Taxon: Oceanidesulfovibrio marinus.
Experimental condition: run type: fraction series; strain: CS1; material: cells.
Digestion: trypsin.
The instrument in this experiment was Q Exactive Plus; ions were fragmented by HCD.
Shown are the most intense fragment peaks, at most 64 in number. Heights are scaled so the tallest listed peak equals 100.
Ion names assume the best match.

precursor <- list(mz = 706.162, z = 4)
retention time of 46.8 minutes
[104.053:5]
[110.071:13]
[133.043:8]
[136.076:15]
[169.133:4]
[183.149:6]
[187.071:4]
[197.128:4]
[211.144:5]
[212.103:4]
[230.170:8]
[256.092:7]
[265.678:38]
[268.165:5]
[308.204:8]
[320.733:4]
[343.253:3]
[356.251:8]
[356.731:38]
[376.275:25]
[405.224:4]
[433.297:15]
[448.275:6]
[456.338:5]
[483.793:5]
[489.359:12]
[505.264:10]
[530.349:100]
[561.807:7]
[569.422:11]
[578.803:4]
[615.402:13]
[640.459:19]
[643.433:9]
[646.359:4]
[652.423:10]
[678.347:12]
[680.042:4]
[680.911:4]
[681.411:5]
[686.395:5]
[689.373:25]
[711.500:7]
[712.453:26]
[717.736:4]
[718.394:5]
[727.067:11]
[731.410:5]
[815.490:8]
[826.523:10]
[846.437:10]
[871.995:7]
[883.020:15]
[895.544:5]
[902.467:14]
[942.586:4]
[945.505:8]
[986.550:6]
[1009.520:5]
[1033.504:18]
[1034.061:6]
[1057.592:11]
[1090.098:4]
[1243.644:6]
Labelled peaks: y1 376.275, y2 433.297, y3 530.349, y3(2+) 265.678, y4 643.433, y7 942.586, y11(2+) 680.911, y15(2+) 883.020, b1 343.253, b2 456.338, b3 569.422, b4 640.459, b5 711.500, b6 826.523, b7 986.550, b8 1057.592, b12(2+) 731.410, b15(2+) 871.995, b17(3+) 646.359, b18(3+) 689.373, b19(2+) 1090.098, b19(3+) 727.067, PV-CO internal 169.133, LP-CO internal 183.149, AD internal 187.071, PV internal 197.128, LP internal 211.144, APV internal 268.165, PVAH internal 405.224, Imm-H 110.071, Imm-C(cam) 133.043, intact tag 230.170, y11(2+) 13C 681.411
Best hit: [+229.1629]-LLLAADC[+57.0215]APVAHPALHGELLPGK[+229.1629]
Est. probability: 99%
Elemental formula: C123[13C]8H215N31[15N]2O33S; Calculated mass: 2820.6090 Da; Share of listed intensity explained: 58%; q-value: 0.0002; Measured neutral mass: 2820.619 Da; Residues the ladder does not order: P9-H12, P13-L15
Further peaks fit a co-eluting peptide: [+229.1629]-DVIETDMPIYPPAAK[+229.1629] (3+), giving y4 615.402, b4 686.395, y5 712.453, b6 902.467, b7 1033.504, b9 1243.644